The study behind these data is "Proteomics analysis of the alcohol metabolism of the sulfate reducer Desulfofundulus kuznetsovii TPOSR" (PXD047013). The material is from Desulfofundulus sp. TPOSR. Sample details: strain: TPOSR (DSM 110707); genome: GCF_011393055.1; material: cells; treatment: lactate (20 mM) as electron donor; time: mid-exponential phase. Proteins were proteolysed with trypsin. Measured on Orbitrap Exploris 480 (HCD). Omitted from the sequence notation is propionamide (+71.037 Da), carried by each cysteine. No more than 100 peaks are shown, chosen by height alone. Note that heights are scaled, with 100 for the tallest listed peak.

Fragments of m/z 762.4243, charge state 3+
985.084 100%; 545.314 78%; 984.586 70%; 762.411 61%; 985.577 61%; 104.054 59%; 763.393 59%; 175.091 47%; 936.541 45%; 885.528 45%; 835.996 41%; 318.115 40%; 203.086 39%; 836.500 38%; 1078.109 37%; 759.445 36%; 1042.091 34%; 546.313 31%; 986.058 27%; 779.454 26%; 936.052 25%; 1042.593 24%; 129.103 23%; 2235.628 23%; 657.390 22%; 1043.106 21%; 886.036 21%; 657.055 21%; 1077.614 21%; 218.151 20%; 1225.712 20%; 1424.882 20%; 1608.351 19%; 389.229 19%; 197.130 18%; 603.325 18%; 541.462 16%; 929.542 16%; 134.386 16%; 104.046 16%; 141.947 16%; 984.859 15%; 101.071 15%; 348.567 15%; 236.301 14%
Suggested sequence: MADPTVILRIMDAVTIPVMAK
Probability: 99%
PTMs: none; Formula: C101H177N25O28S3; Theoretical neutral mass: 2284.2357 Da; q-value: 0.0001
Ion assignments: immonium M (104.054), y1-H2O (129.103), a2 (175.091), int(PV) (197.130), b2 (203.086), y2 (218.151), b3 (318.115), y5 (545.314), y5 isotope (546.313), y7 (759.445), y14 2+ (779.454), y15 2+ (835.996), y15 2+ isotope (836.500), y16 2+ (885.528), y16 2+ isotope (886.036), y9 (929.542), y17 2+ (936.052), y18 2+ (984.586), y18 2+ isotope (985.084), y18 2+ 2nd isotope (985.577), y19 2+ (1042.091), y19 2+ isotope (1042.593), y20 2+ (1077.614), y20 2+ isotope (1078.109)